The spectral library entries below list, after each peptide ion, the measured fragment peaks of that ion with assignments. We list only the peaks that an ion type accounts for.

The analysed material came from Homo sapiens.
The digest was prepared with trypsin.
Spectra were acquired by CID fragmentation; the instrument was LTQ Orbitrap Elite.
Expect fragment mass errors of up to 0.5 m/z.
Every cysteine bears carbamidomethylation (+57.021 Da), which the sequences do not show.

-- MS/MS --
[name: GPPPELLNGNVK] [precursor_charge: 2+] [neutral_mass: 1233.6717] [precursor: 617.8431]
mass;INTENSITY (%);label
252.18;7;b3
443.78;6;y8^2+
478.34;7;b5
492.32;10;y9^2+
541.00;100;y10^2+
589.41;9;y11^2+
704.36;7;b7
757.51;10;y7
818.47;5;b8
983.62;36;y9
1080.64;48;y10
Est. probability: 99%